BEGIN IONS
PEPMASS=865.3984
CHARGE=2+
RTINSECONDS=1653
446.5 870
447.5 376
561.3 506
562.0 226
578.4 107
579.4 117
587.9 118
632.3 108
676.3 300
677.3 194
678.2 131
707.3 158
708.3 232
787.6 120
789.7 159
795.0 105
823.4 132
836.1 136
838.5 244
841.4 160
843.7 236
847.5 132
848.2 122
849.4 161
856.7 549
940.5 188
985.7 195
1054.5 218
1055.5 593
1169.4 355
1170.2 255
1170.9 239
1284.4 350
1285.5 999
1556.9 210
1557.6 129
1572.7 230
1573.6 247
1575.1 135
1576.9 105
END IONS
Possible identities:
- (tmt)-GGSFEMTDDDSAIR: fairly high, 90%
Monoisotopic mass: 1728.7828 Da
Precursor mass error: -0.3 ppm
Intensity explained: 36%
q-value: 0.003
Residues the ladder does not order: G1-F4, T7-D8, S11-R14
Peak identities: y4+ = 446.5 | y5+ = 561.3 | b4+ = 578.4 | y6+ = 676.3 | b5+ = 707.3 | b6+ = 838.5 | parent-H2O++ = 856.7 | b8+ = 1054.5 | b9+ = 1169.4 | b10+ = 1284.4

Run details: Species listed for the study: Homo sapiens and Mus musculus. Experimental condition: material: sorted blood reticulocytes; method: TMT multiplexed, SPS-MS3 with FAIMS; fraction: BPRP fraction 05. The protein sample was treated with trypsin for digestion. Dissociation method: CID. Fragment tolerance: 0.5 m/z.